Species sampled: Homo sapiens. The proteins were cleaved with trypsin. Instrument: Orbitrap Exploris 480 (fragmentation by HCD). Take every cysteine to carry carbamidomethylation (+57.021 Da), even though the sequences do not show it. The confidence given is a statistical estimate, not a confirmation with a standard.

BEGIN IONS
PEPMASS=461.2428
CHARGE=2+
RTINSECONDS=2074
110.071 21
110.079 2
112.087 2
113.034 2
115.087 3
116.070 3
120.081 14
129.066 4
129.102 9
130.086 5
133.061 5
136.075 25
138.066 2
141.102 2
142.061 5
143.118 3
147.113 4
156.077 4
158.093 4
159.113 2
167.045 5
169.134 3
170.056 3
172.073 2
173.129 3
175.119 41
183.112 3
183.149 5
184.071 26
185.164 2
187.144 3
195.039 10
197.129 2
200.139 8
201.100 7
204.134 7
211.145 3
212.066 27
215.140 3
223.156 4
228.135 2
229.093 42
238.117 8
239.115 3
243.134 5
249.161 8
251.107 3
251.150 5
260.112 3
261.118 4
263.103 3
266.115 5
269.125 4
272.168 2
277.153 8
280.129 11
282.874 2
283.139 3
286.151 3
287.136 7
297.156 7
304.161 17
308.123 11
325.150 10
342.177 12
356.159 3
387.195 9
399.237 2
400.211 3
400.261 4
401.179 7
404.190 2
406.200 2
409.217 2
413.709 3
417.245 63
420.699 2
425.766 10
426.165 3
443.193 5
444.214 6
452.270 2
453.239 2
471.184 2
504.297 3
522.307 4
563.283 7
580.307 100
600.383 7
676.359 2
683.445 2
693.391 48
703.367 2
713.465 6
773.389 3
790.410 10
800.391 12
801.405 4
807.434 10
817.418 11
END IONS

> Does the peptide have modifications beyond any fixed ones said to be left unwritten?
No, none to report.

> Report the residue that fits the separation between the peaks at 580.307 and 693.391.
The gap equals 113.084 and corresponds to leucine or isoleucine (L/I), which has a residue mass of 113.084.

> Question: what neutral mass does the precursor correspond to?
Computed: 920.471 Da. Method: (m/z − 1.00728) × 2.

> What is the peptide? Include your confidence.
NNLYLER, 0.99

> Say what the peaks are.
Imm-R-NH3: 112.087
Imm-Y: 136.075
y1-NH3: 158.093
y1: 175.119
internal NL-CO: 200.139
a2: 201.100
b2-NH3: 212.066
internal LE-CO: 215.140
internal NL: 228.135
b2: 229.093
internal LE: 243.134
internal LY-CO: 249.161
internal LY: 277.153
y2-H2O: 286.151
y2-NH3: 287.136
y2: 304.161
b3-NH3: 325.150
b3: 342.177
y3-H2O: 399.237
y3: 417.245
y4-NH3: 563.283
y4: 580.307
y5-NH3: 676.359
y5: 693.391
y6-NH3: 790.410
y6: 807.434